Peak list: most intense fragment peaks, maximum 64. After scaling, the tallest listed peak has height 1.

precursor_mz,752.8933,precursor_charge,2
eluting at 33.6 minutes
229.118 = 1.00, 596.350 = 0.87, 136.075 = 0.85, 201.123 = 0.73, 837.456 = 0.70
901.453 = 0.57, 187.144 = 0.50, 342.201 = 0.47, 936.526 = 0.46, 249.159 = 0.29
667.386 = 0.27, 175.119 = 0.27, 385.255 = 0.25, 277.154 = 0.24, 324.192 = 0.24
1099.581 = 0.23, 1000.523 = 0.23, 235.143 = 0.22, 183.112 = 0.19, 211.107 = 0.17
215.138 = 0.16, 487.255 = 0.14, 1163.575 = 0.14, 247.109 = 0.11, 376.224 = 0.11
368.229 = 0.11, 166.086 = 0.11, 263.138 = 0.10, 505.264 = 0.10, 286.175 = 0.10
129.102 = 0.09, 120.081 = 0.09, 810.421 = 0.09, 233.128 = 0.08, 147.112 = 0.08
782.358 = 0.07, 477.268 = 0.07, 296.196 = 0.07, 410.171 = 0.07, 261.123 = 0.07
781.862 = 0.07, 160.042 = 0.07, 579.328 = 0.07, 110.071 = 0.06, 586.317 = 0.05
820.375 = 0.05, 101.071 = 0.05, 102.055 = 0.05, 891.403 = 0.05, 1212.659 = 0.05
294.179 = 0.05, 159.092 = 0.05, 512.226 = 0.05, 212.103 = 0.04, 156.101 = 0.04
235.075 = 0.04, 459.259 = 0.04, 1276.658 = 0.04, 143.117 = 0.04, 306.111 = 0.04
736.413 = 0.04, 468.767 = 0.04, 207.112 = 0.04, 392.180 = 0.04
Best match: EVLYVM(+15.99)SAPNPLR
Estimated confidence: firm
Modifications: oxidation on M6
Chemical formula: C67H109N17O20S
Precursor error: -2.3 ppm
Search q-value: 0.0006
Precursor neutral mass: 1503.772 Da
Peptide ends: one end was not made by the enzyme
Residues whose order the peaks leave open: E1-V2, M6-S7, P9-N10, P11-L12
Fragment annotation:
229.118 = 1.00 <b2>, 596.350 = 0.87 <y5>, 136.075 = 0.85 <Y immonium>, 201.123 = 0.73 <a2>, 837.456 = 0.70 <y8-CH4SO>
901.453 = 0.57 <y8>, 187.144 = 0.50 <?>, 342.201 = 0.47 <b3>, 936.526 = 0.46 <y9-CH4SO>, 249.159 = 0.29 <internal LY-CO>
667.386 = 0.27 <y6>, 175.119 = 0.27 <y1>, 385.255 = 0.25 <y3>, 277.154 = 0.24 <internal LY>, 324.192 = 0.24 <b3-H2O>
1099.581 = 0.23 <y10-CH4SO>, 1000.523 = 0.23 <y9>, 235.143 = 0.22 <internal YV-CO>, 183.112 = 0.19 <?>, 211.107 = 0.17 <b2-H2O>
215.138 = 0.16 <?>, 487.255 = 0.14 <b4-H2O>, 1163.575 = 0.14 <y10>, 247.109 = 0.11 <internal VM(+15.99)>, 376.224 = 0.11 <internal VLY>
368.229 = 0.11 <y3-NH3>, 166.086 = 0.11 <?>, 263.138 = 0.10 <internal YV>, 505.264 = 0.10 <b4>, 286.175 = 0.10 <?>
129.102 = 0.09 <?>, 120.081 = 0.09 <?>, 810.421 = 0.09 <?>, 233.128 = 0.08 <?>, 147.112 = 0.08 <?>
782.358 = 0.07 <?>, 477.268 = 0.07 <a4>, 296.196 = 0.07 <?>, 410.171 = 0.07 <internal YVM(+15.99)>, 261.123 = 0.07 <?>
781.862 = 0.07 <?>, 160.042 = 0.07 <?>, 579.328 = 0.07 <y5-NH3>, 110.071 = 0.06 <?>, 586.317 = 0.05 <b5-H2O>
820.375 = 0.05 <?>, 101.071 = 0.05 <?>, 102.055 = 0.05 <a1>, 891.403 = 0.05 <?>, 1212.659 = 0.05 <?>
294.179 = 0.05 <?>, 159.092 = 0.05 <?>, 512.226 = 0.05 <?>, 212.103 = 0.04 <internal PN>, 156.101 = 0.04 <?>
235.075 = 0.04 <internal M(+15.99)S>, 459.259 = 0.04 <?>, 1276.658 = 0.04 <y11>, 143.117 = 0.04 <?>, 306.111 = 0.04 <internal M(+15.99)SA>
736.413 = 0.04 <y7-H2O>, 468.767 = 0.04 <?>, 207.112 = 0.04 <?>, 392.180 = 0.04 <?>

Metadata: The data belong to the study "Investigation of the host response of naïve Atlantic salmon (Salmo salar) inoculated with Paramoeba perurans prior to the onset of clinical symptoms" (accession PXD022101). This one is from Salmo salar. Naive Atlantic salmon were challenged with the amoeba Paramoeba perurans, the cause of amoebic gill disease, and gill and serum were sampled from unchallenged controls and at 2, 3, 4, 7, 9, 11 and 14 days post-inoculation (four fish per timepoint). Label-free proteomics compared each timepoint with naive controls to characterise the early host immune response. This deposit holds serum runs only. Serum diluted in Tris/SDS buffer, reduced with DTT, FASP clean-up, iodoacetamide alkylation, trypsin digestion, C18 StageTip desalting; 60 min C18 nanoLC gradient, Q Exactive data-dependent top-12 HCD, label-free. Experimental condition: material: blood serum. enzyme=trypsin. Fragmentation by HCD; spectra measured on Q Exactive.